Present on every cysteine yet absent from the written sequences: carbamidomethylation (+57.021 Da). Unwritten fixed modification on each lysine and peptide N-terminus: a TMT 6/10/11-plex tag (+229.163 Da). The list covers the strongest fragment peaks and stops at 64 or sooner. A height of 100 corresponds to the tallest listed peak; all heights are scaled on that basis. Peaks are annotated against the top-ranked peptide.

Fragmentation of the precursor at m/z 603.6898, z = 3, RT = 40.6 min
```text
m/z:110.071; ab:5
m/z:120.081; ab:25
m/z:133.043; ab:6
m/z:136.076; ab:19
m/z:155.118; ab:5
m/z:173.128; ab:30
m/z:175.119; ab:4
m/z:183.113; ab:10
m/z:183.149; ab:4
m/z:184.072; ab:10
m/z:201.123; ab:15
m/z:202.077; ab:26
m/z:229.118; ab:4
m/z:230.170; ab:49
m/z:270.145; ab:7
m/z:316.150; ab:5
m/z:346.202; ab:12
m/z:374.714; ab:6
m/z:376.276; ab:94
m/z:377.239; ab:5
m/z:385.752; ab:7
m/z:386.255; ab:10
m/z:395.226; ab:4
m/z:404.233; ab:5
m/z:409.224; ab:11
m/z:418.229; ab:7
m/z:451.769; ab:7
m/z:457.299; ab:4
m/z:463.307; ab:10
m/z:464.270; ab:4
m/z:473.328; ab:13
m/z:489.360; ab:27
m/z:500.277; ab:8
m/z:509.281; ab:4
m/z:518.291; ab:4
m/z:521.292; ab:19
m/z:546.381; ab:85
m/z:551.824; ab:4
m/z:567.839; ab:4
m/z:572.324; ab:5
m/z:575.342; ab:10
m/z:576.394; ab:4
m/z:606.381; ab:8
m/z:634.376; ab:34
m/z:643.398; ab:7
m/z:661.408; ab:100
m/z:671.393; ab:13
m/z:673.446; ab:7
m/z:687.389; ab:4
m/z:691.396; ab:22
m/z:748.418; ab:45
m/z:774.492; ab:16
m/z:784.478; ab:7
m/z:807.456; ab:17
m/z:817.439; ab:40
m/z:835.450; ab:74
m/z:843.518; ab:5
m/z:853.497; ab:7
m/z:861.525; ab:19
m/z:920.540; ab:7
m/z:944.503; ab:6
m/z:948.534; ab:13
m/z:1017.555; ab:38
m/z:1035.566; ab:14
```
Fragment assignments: 376.276 -> y1 +K | 489.360 -> y2 +L | 546.381 -> y3 +G | 661.408 -> y4 +D | 774.492 -> y5 +I | 861.525 -> y6 +S | 377.239 -> b1 +F | 464.270 -> b2 +S | 521.292 -> b3 +G | 634.376 -> b4 +L | 691.396 -> b5 +G | 748.418 -> b6 +G | 835.450 -> b7 +S | 948.534 -> b8 +L | 1035.566 -> b9 +S | 643.398 -> y4-H2O | 843.518 -> y6-H2O | 817.439 -> b7-H2O | 1017.555 -> b9-H2O | 606.381 -> a4 | 807.456 -> a7 | 920.540 -> a8 | 173.128 -> internal-SL-CO | 183.113 -> internal-SL-H2O | 201.123 -> internal-SL | 229.118 -> internal-ID | 316.150 -> internal-SID | 120.081 -> immonium F | 230.170 -> whole tag
Possible peptides:
- FSGLGGSLSIDGLK (0.99)
Formula: C76[13C]8H139N17[15N]2O24 | Calculated monoisotopic mass: 1808.0449 Da | Intensity explained: 76% | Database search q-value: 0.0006 | Order not fixed by the main ion series: none

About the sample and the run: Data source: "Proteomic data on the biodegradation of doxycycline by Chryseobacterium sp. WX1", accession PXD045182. Organism of origin: Chryseobacterium sp. P567. Sample conditions: strain: WX1; material: cells; time: 24 h; medium: doxycycline degradation medium. Digestion of the proteins employed trypsin. Peptides were fragmented with HCD and the spectra were recorded on Orbitrap Exploris 480.